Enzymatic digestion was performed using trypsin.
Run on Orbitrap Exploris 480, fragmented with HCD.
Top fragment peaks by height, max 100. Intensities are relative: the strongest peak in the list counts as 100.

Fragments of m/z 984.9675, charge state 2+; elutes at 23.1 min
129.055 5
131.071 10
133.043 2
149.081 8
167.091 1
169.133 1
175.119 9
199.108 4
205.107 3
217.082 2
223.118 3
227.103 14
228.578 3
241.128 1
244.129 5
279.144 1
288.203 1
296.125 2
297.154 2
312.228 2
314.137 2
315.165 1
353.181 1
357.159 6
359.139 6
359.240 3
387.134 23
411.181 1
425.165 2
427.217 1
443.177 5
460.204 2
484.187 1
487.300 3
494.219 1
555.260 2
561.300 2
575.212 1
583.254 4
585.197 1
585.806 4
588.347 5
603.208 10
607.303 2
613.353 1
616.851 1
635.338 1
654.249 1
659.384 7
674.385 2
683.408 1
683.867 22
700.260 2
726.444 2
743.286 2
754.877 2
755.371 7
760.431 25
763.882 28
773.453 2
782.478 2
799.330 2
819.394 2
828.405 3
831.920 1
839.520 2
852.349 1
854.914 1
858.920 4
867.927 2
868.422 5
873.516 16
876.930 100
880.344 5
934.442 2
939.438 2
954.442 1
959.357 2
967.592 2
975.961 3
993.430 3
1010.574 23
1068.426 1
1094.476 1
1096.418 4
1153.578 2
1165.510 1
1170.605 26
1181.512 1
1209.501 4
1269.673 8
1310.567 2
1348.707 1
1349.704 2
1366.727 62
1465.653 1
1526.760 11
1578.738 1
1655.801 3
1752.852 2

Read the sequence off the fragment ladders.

The precursor has m/z 984.9675 and charge 2+, which gives a neutral mass of 1967.920 Da.

y series from the C-terminal end, starting value H2O + H+ (19.018):
y1 175.119: +156.101 = R
y2 288.203: +113.084 = L/I
y3 359.240: +71.037 = A
y4 487.300: +128.060 = Q
y5 588.347: +101.047 = T
y6 659.384: +71.037 = A
y7 760.431: +101.047 = T
y8 873.516: +113.085 = L/I
y9 1010.574: +137.058 = H
y10 1170.605: +160.031 = C(+57.02)
y11 1269.673: +99.068 = V
y12 1366.727: +97.054 = P
y13 1526.760: +160.033 = C(+57.02)
y14 1655.801: +129.041 = E
y15 1752.852: +97.051 = P
The whole peptide (MH+) lies 216.08 above the last y ion, matching tentatively D + T, or E + S, order unknown

For the b series, read from the N-terminus and start from a proton (1.007):
b2 217.082: +216.075 = tentatively D + T, or E + S, order unknown
b3 314.137: +97.055 = P
b4 443.177: +129.040 = E
b5 603.208: +160.031 = C(+57.02)
b6 700.260: +97.052 = P
b7 799.330: +99.070 = V
b8 959.357: +160.027 = C(+57.02)
b9 1096.418: +137.061 = H
b10 1209.501: +113.083 = L/I

Putting the steps together: [216.075]PEC[Carbamidomethyl]PVC[Carbamidomethyl]HLTATQALR. This is not a full sequence. L stands for leucine or isoleucine, which have the same mass.

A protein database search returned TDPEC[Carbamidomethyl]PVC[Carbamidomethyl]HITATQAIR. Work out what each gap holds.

The gap of 216.075 is TD, calculated 216.075.
Whole peptide: calculated 1967.919 Da, measured 1967.920.

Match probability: 0.99
Interpreted peaks:
* 133.04 = C(cam) immonium
* 175.12 = y1
* 199.11 = internal PE-CO
* 217.08 = b2
* 227.10 = internal PE
* 288.20 = y2
* 296.13 = b3-H2O
* 314.14 = b3
* 357.16 = internal C[Carbamidomethyl]PV
* 359.24 = y3
* 387.13 = internal PEC[Carbamidomethyl]
* 411.18 = internal C[Carbamidomethyl]HI
* 425.17 = b4-H2O
* 443.18 = b4
* 484.19 = internal PEC[Carbamidomethyl]P
* 487.30 = y4
* 494.22 = internal PVC[Carbamidomethyl]H
* 575.21 = a5
* 583.25 = internal PEC[Carbamidomethyl]PV
* 585.20 = b5-H2O
* 585.81 = y10++
* 588.35 = y5
* 603.21 = b5
* 607.30 = internal PVC[Carbamidomethyl]HI
* 635.34 = y11++
* 659.38 = y6
* 683.87 = y12++
* 700.26 = b6
* 743.29 = internal PEC[Carbamidomethyl]PVC[Carbamidomethyl]
* 754.88 = y13-H2O++
* 755.37 = y13-NH3++
* 760.43 = y7
* 763.88 = y13++
* 799.33 = b7
* 819.39 = y14-H2O++
* 828.41 = y14++
* 867.93 = y15-H2O++
* 868.42 = y15-NH3++
* 873.52 = y8
* 876.93 = y15++
* 934.44 = y16++
* 959.36 = b8
* 975.96 = precursor-H2O++
* 1010.57 = y9
* 1068.43 = a9
* 1096.42 = b9
* 1153.58 = y10-NH3
* 1170.61 = y10
* 1181.51 = a10
* 1209.50 = b10
* 1269.67 = y11
* 1348.71 = y12-H2O
* 1349.70 = y12-NH3
* 1366.73 = y12
* 1526.76 = y13
* 1655.80 = y14
* 1752.85 = y15